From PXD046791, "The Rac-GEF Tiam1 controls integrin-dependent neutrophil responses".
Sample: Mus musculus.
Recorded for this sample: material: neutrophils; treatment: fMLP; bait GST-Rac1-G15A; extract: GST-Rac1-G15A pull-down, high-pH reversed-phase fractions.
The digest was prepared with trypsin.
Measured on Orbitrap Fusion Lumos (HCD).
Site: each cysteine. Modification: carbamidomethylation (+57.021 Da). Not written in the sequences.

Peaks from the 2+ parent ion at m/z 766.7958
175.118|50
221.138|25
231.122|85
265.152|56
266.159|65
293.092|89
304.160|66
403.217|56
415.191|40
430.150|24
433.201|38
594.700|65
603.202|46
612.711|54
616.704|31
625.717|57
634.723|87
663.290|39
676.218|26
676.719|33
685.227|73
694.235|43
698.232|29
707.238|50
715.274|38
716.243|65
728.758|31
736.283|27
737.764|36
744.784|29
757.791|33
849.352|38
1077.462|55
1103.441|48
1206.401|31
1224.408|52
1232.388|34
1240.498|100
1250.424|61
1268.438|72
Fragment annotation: y1 +R = 175.118; y2 +E = 304.160; y3 +E = 433.201; y5 +TE = 663.290; y7 +GE = 849.352; b2 +KH = 266.159; b3 +H = 403.217; y3-H2O = 415.191; y11-NH3(2+) = 694.235; parent-H2O(2+) = 757.791
Best hit: KHHLDGETEEER + an iron(III) ion in place of three protons (+52.911 Da) (site open)
Confidence: strong
Source protein: Glutathione S-transferase Mu 1 (Gstm1, P10649) | Protein positions: 83-94 | Neutral mass: 1531.577 Da